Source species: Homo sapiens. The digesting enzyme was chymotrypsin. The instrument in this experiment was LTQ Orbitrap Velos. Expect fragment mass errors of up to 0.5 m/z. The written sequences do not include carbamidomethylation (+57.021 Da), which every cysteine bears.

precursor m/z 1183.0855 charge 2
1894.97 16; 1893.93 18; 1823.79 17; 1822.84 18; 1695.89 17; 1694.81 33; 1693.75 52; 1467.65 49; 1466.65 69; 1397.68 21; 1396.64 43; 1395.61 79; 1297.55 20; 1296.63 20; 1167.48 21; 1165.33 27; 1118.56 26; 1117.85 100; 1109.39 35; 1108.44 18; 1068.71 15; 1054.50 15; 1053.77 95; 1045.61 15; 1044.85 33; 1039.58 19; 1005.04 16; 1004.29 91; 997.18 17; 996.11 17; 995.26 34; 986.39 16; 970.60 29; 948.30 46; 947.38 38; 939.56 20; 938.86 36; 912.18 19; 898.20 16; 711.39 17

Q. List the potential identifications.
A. VGTNNHENTAEEVAGGIEAIVQL
Conf.: 0.99

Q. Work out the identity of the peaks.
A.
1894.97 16 b19 isotope; 1893.93 18 b19; 1823.79 17 b18 isotope; 1822.84 18 b18; 1695.89 17 ?; 1694.81 33 b17 isotope; 1693.75 52 b17; 1467.65 49 b14 isotope; 1466.65 69 b14; 1397.68 21 ?; 1396.64 43 b13 isotope; 1395.61 79 b13; 1297.55 20 b12 isotope; 1296.63 20 b12; 1167.48 21 b11; 1165.33 27 ?; 1118.56 26 ?; 1117.85 100 ?; 1109.39 35 ?; 1108.44 18 ?; 1068.71 15 ?; 1054.50 15 y20++; 1053.77 95 ?; 1045.61 15 ?; 1044.85 33 ?; 1039.58 19 ?; 1005.04 16 ?; 1004.29 91 ?; 997.18 17 ?; 996.11 17 ?; 995.26 34 ?; 986.39 16 ?; 970.60 29 y10; 948.30 46 ?; 947.38 38 b19++; 939.56 20 ?; 938.86 36 ?; 912.18 19 b18++; 898.20 16 ?; 711.39 17 ?

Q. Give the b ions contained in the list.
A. b11, b12, b13, b14, b17, b18 and b19.

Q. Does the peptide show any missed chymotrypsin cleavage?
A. No missed cleavages.